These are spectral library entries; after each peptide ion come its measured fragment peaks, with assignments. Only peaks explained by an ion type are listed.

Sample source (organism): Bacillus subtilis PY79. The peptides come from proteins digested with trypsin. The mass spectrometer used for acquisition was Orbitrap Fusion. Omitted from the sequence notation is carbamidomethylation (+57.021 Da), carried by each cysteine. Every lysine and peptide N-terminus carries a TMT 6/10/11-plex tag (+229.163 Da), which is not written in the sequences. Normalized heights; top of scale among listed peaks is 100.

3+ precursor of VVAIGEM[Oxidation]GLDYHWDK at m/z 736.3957
```
m=110.072 i=58.8 (imm. H)
m=136.076 i=63.9 (imm. Y)
m=230.171 i=100.0 (intact tag)
m=376.277 i=63.9 (y1)
m=473.294 i=17.0 (y2-H2O)
m=491.305 i=8.5 (y2)
m=499.346 i=13.5 (b3)
m=612.430 i=6.9 (b4)
m=677.384 i=18.0 (y3)
m=798.494 i=6.6 (b6)
m=814.445 i=12.5 (y4)
```
Confidence: 90%

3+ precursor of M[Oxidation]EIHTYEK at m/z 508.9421
```
m=110.072 i=100.0 (imm. H)
m=136.076 i=11.0 (imm. Y)
m=230.171 i=60.9 (intact tag)
m=376.277 i=58.2 (y1)
m=377.207 i=7.6 (b1)
m=442.251 i=81.0 (b2-CH4SO)
m=487.310 i=15.1 (y2-H2O)
m=501.288 i=11.7 (y6-H2O 2+)
m=505.320 i=72.5 (y2)
m=506.250 i=49.5 (b2)
m=555.336 i=83.2 (b3-CH4SO)
m=591.339 i=19.0 (a3)
m=619.334 i=43.0 (b3)
m=668.384 i=80.4 (y3)
m=692.395 i=35.0 (b4-CH4SO)
m=728.401 i=22.1 (a4)
m=751.420 i=10.7 (y4-H2O)
m=756.394 i=16.4 (b4)
m=769.431 i=69.3 (y4)
m=793.444 i=19.1 (b5-CH4SO)
m=839.431 i=8.1 (b5-H2O)
m=888.481 i=38.8 (y5-H2O)
m=906.491 i=13.9 (y5)
m=1085.551 i=5.1 (b7-CH4SO)
```
Confidence: 99%